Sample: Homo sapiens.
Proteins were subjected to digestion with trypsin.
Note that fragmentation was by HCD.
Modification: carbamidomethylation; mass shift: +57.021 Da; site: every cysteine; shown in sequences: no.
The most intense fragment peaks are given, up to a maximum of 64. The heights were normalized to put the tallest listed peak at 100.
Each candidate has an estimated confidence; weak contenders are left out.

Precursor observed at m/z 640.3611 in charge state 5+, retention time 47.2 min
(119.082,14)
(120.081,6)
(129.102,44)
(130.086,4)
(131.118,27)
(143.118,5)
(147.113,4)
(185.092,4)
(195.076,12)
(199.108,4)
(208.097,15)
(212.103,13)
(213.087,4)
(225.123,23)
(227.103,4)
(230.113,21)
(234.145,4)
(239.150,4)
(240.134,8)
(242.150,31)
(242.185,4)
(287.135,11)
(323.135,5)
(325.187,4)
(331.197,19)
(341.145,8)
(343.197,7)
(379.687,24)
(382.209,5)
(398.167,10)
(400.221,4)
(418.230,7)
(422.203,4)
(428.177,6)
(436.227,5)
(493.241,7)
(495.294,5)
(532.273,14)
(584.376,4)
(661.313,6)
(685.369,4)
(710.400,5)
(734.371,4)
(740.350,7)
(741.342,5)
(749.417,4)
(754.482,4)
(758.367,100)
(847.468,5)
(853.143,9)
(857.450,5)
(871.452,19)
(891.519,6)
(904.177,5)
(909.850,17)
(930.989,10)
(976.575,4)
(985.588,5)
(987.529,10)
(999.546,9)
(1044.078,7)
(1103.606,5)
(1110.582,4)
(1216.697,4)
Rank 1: LQTQGLGTALKILFSEKEIQKLPENSPSK (99%)
Mods: none; Molecular formula: C143H241N37O45; Theoretical neutral mass: 3196.7707 Da; Bond coverage: 19 of 28
What each peak is: 758.37 -> y7 | 129.10 -> y1-H2O | 242.15 -> b2 | 379.69 -> y7^2 | 225.12 -> b2-NH3 | 230.11 -> internal-QT | 331.20 -> y3 | 871.45 -> y8 | 909.85 -> y25^3 | 532.27 -> y5 | 212.10 -> internal-QT-H2O | 287.14 -> internal-TQG | 930.99 -> y16^2 | 987.53 -> y17^2 | 853.14 -> y23^3 | 999.55 -> y9 | 341.15 -> internal-PEN | 418.23 -> y4 | 1044.08 -> y18^2 | 343.20 -> b3 | 740.35 -> y7-H2O | 661.31 -> y6 | 120.08 -> imm F | 428.18 -> internal-PENS | 323.14 -> internal-PEN-H2O | 857.45 -> y15^2 | 436.23 -> y8^2 | 741.34 -> y7-NH3 | 685.37 -> y12^2 | 749.42 -> y13^2 | 400.22 -> y4-H2O | 185.09 -> internal-SP | 147.11 -> y1 | 325.19 -> b3-H2O | 242.19 -> internal-LK | 227.10 -> internal-PE | 199.11 -> internal-PE-CO | 130.09 -> y1-NH3 | 234.15 -> y2 | 1110.58 -> y10-NH3